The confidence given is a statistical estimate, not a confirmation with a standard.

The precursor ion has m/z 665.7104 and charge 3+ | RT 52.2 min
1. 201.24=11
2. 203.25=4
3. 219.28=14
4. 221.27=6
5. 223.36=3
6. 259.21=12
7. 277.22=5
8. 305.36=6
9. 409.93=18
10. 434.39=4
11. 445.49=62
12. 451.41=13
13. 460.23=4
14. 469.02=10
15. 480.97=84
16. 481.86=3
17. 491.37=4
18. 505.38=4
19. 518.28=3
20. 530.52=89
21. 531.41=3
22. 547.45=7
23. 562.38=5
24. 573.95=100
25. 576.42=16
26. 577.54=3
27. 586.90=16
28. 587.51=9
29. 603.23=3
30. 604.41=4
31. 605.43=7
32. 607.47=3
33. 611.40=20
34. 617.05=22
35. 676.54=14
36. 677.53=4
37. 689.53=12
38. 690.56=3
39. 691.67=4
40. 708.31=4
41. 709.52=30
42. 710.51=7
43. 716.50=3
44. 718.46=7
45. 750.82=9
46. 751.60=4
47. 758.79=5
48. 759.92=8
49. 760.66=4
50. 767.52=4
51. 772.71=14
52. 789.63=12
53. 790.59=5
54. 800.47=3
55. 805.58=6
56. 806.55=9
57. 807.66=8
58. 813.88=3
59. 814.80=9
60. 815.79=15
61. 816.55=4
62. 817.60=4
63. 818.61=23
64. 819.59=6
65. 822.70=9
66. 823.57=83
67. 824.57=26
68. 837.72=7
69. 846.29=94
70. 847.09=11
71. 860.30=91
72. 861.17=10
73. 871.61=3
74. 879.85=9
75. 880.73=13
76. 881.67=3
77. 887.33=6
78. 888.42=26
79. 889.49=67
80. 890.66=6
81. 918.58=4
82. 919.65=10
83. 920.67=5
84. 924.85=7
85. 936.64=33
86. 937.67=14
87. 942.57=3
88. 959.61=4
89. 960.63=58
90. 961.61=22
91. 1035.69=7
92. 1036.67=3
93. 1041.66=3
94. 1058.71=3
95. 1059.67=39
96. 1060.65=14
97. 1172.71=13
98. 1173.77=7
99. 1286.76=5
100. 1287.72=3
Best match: (itraq8)-EAALEAAVLNK(itraq8)EE (0.99)
PTMs: an iTRAQ 8-plex tag on the N-terminus and an iTRAQ 8-plex tag on K11
Chemical formula: C73[13C]14H147N21[15N]2O29
Error: -2.6 ppm
Matched intensity: 61%
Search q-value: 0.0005
From protein: Family with sequence similarity 120 member A (Fam120a, D4AB03)
Residues: 1104-1116
Stretches of unproven order: none
Explained peaks:
259.21,y2-H2O
277.22,y2
409.93,b5++
434.39,b1
445.49,b6++
469.02,y5++
480.97,b7++
505.38,b2
530.52,b8++
576.42,b3
577.54,b3 iso1
586.90,b9++
689.53,b4
690.56,b4 iso1
709.52,y3
772.71,y12-H2O++
805.58,y4-H2O
806.55,y4-NH3
818.61,b5
819.59,b5 iso1
823.57,y4
824.57,y4 iso1
860.30,b11++
871.61,b6-H2O
889.49,b6
890.66,b6 iso1
918.58,y5-H2O
919.65,y5-NH3
920.67,y5-NH3 iso1
936.64,y5
937.67,y5 iso1
942.57,b7-H2O
960.63,b7
961.61,b7 iso1
1035.69,y6
1036.67,y6 iso1
1041.66,b8-H2O
1059.67,b8
1060.65,b8 iso1
1172.71,b9
1173.77,b9 iso1
1286.76,b10
1287.72,b10 iso1

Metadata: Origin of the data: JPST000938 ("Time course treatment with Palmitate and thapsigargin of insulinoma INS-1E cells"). Sample from Rattus rattus. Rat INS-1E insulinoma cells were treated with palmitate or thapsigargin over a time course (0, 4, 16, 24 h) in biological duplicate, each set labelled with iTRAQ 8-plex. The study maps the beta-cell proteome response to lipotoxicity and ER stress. Sample details: material: INS-1E insulinoma cells; strain: INS-1E. Peptides were produced with trypsin as the protease. Instrument: LTQ Orbitrap Velos; fragmentation: CID. Expect fragment mass errors of up to 0.5 m/z.